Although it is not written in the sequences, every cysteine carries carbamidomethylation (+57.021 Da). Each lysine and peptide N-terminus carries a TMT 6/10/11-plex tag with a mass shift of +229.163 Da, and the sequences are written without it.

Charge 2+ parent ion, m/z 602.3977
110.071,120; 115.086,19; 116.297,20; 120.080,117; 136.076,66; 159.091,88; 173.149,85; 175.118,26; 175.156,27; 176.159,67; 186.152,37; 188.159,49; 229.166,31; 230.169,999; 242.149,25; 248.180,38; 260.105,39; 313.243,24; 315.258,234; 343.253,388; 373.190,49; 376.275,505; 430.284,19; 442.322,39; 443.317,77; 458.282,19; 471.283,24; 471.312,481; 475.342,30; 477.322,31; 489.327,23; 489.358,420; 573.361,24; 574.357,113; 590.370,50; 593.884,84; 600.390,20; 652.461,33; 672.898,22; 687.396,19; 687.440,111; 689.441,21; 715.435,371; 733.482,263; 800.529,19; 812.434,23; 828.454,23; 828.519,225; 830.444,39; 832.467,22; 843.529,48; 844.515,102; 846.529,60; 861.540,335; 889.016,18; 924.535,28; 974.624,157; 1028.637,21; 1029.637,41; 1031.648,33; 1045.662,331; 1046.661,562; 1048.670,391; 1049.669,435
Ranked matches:
#1 LAGPFLK	80%
Measured neutral mass: 1202.781 Da
Marked peaks: 120.080: imm F; 230.169: cleaved tag; 315.258: a1; 343.253: b1; 373.190: int. AGPF; 376.275: y1; 443.317: a3; 471.312: b3; 489.358: y2; 593.884: precursor-NH3++; 687.440: a5; 715.435: b5; 733.482: y4; 828.519: b6; 844.515: y6-NH3; 861.540: y6

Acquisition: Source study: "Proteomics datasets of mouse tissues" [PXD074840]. The biological source of the sample is Mus musculus. The sample: strain: C57BL/6N; sex: male and female mixed in TMT set. The sample was digested using trypsin. Mass spectrometer Orbitrap Exploris 240, fragmentation HCD.